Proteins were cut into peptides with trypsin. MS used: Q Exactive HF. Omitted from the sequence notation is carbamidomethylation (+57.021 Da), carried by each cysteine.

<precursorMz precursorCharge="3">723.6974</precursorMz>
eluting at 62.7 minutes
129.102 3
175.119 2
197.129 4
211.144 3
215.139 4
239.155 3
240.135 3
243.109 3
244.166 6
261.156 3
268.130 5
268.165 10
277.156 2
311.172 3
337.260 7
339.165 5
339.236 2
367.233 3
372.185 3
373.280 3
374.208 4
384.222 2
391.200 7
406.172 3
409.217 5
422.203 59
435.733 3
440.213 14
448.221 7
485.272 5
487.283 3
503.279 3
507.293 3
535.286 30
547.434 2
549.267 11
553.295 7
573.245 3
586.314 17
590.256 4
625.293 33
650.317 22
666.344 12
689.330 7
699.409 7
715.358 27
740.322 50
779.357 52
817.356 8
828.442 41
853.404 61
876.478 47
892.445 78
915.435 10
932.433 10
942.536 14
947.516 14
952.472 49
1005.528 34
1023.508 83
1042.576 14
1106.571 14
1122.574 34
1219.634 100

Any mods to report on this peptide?
Nope.

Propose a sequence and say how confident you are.
  NQYTTVSGVPVAVLDSEYAR: secure

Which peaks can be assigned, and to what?
175.119 → y1
409.217 → y3
625.293 → y5
740.322 → y6
853.404 → y7
952.472 → y8
1023.508 → y9
1122.574 → y10
1219.634 → y11
243.109 → b2
406.172 → b3
590.256 → b5-H2O
689.330 → b6-H2O
197.129 → int VP
268.165 → int PVA
367.233 → int VPVA